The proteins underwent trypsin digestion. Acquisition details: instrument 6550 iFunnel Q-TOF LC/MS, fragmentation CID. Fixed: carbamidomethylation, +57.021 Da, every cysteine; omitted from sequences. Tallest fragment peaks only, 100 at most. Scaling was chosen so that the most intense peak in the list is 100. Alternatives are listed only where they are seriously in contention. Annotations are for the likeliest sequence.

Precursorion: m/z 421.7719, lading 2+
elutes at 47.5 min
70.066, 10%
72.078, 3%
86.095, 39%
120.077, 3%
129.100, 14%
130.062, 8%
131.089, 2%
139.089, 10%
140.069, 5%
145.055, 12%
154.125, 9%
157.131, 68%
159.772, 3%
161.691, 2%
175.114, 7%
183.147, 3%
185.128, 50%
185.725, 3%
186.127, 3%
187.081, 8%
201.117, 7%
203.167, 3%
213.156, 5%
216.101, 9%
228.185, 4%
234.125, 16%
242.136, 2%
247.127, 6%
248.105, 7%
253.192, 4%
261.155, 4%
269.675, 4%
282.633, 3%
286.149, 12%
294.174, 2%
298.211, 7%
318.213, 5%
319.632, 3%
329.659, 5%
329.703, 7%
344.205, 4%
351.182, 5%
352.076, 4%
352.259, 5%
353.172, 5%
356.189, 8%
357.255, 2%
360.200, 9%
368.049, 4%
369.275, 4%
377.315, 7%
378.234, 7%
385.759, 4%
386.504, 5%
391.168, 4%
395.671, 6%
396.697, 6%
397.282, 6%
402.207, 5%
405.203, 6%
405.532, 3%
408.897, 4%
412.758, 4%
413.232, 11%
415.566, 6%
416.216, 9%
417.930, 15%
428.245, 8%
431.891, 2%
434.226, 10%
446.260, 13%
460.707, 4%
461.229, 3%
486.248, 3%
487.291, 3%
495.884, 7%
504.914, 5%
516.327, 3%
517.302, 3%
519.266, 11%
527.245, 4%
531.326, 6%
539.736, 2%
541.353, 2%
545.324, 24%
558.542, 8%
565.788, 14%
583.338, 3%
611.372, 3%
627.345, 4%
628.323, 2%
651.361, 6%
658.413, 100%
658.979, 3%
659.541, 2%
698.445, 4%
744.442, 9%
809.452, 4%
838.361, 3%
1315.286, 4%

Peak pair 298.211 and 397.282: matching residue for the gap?
Peak-to-peak difference 99.071; matches valine (V), residue mass 99.068.

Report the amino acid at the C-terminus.
Lysine, K.

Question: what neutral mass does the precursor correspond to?
841.529 Da. Working: subtract the proton mass 1.00728 from the m/z, then multiply by 2.

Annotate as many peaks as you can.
{"Imm-V": 72.078, "Imm-L/I": 86.095, "a2": 157.131, "b2": 185.128, "b3": 298.211, "b4": 397.282, "p-H2O^2": 412.758, "y4-H2O": 428.245, "y4": 446.260, "y5": 545.324, "b6": 583.338, "y6": 658.413}

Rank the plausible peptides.
1) AILVEGLK (0.90)

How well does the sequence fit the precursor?
+2.3 ppm, based on a calculated m/z of 421.7709.

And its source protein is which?
Methionine aminotransferase (L484_020169, W9QYB1, Morus notabilis), residues 365 to 372.

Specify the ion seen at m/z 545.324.
Assignment for m/z 545.324: y5, i.e. the last 5 residues (VEGLK), charge 1+.

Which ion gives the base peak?
The peak at m/z 658.413 belongs to y6, i.e. the last 6 residues (LVEGLK), charge 1+.